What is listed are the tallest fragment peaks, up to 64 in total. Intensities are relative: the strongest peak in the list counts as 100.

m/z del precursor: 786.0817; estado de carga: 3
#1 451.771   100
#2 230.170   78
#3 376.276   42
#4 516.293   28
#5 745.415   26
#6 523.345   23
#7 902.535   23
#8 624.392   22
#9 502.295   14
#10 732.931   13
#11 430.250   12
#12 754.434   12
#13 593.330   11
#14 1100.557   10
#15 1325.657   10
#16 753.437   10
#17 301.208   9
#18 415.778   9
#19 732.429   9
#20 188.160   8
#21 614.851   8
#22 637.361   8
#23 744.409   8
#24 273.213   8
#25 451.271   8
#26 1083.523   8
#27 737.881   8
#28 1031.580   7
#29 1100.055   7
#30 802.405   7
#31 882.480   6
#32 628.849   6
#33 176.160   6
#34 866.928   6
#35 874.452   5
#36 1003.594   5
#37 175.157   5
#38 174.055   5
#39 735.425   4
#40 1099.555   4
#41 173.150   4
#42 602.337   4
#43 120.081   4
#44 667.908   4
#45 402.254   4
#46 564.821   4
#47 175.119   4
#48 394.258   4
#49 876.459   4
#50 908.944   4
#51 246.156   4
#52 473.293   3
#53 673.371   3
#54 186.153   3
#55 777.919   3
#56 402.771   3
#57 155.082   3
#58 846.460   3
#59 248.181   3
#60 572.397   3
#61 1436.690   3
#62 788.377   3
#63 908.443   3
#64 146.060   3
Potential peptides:
1) (tmt)-AEK(tmt)DEPGAW(diox)EETFK(tmt) | high
Mods: a TMT 6/10/11-plex tag on the N-terminus, a TMT 6/10/11-plex tag on K3, dioxidation on W9 and a TMT 6/10/11-plex tag on K14
Calculated monoisotopic mass: 2355.2203 Da
Precursor error: +1.3 ppm
Matched intensity: 70%
Bond coverage: 13 of 13
Protein match: Neutral alpha-glucosidase AB (Ganab, Q8BHN3)
Protein's organism: Mus musculus
Observed mass: 2355.223 Da
Order not shown by the fragments: none
Identified fragments:
451.771  b4++
230.170  cleaved tag
376.276  y1
516.293  b5++
523.345  y2
902.535  b4
624.392  y3
430.250  b2
593.330  b7++
1100.557  y6
1325.657  y9
753.437  y4
301.208  b1
273.213  a1
1083.523  y6-NH3
737.881  b9++
1031.580  b5
802.405  b10++
882.480  y5
628.849  b8++
866.928  b11++
735.425  y4-H2O
602.337  EK(tmt)D internal
120.081  F immonium
402.254  a2
564.821  b6++
394.258  b3++
908.944  b12-NH3++
473.293  K(tmt)D internal
155.082  PG internal
1436.690  y10-H2O
908.443  b12-H2O++

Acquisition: Taxonomy: Mus musculus. Proteome profiling of tibialis anterior muscle from wild-type C57BL/6 mice and two dystrophin-deficient Duchenne muscular dystrophy models (mdx and mdx52) at three ages, with three mice per group. Each age was analysed as one TMT10 set containing all three genotypes, then fractionated by peptide isoelectric focusing. Conditions of this sample: strain: C57BL/6 background; material: tibialis anterior muscle; health: mixed: healthy and Duchenne muscular dystrophy models; time: 16 weeks of age; multiplexed genotypes: wild type, mdx, mdx52 (3 mice each); fraction: IEF fraction 36. The protein sample was treated with trypsin for digestion. Instrument used: Q Exactive. Fragmentation used: HCD.